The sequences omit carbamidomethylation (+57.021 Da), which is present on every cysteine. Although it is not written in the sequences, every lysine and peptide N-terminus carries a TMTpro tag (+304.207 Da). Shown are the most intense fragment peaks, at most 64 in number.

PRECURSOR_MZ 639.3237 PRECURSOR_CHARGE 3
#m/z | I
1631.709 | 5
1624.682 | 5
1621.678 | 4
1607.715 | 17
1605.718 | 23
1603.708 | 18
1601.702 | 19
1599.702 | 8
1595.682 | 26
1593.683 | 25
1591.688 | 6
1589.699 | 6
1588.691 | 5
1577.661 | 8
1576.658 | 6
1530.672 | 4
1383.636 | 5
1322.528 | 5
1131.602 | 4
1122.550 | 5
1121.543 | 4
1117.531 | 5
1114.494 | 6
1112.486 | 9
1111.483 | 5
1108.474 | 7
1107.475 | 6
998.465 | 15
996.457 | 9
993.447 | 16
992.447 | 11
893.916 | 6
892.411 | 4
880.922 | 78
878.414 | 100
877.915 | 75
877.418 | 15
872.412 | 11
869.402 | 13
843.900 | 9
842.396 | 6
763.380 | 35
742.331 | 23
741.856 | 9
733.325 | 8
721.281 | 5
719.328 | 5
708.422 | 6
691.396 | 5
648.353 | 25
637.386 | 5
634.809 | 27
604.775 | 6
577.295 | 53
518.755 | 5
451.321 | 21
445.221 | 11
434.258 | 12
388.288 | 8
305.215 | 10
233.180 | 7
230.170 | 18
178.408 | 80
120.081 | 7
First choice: EVDDFFEQEK with a sodium ion in place of a proton (+21.982 Da) (unlocalised) (confidence 0.90)
Protein match: Sorting nexin-5 (SNX5, Q9Y5X3)
Measured neutral mass: 1914.949 Da
Peak labels: 120.081 [imm(F)] | 305.215 [tag ion] | 434.258 [b1] | 451.321 [y1] | 577.295 [y6^2+] | 634.809 [y7^2+] | 648.353 [b3] | 691.396 [y3-NH3] | 708.422 [y3] | 741.856 [y9^2+] | 763.380 [b4] | 1383.636 [y8]

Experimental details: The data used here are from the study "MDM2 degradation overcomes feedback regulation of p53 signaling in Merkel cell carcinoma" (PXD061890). Organism: Homo sapiens. Enzymatic digestion was performed using trypsin. How were the spectra acquired? On Orbitrap Fusion Lumos, using HCD.